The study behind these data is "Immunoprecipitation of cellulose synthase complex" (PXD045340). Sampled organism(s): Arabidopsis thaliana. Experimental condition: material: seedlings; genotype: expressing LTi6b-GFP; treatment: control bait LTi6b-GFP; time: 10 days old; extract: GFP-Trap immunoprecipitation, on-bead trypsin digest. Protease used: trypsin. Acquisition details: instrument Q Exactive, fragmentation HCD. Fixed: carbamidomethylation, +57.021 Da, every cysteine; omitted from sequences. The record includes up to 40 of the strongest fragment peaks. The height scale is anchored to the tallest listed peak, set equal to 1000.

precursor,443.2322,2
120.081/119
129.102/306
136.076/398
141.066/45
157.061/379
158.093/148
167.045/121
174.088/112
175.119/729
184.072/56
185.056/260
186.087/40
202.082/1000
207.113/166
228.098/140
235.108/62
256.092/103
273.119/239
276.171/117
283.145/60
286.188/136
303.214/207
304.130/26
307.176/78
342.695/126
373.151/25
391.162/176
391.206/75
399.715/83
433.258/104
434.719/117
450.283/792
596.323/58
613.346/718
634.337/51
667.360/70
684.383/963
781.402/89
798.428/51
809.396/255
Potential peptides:
  SNAYFKR, 99%
Modified residues: none
Chemical formula: C40H60N12O11
Calculated monoisotopic mass: 884.4505 Da
Explained intensity: 82%
Bonds covered: 6 of 6
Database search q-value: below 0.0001
Measured neutral mass: 884.450 Da
Ions assigned: 120.081 [Imm-F] | 136.076 [Imm-Y] | 158.093 [y1-NH3] | 174.088 [a2] | 175.119 [y1] | 184.072 [b2-H2O] | 185.056 [b2-NH3] | 186.087 [internal NA] | 202.082 [b2] | 207.113 [internal AY-CO] | 235.108 [internal AY] | 256.092 [b3-NH3] | 273.119 [b3] | 276.171 [internal FK] | 286.188 [y2-NH3] | 303.214 [y2] | 307.176 [y4^2] | 342.695 [y5^2] | 391.206 [y6-NH3^2] | 399.715 [y6^2] | 433.258 [y3-NH3] | 434.719 [precursor-NH3^2] | 450.283 [y3] | 596.323 [y4-NH3] | 613.346 [y4] | 667.360 [y5-NH3] | 684.383 [y5] | 781.402 [y6-NH3] | 798.428 [y6]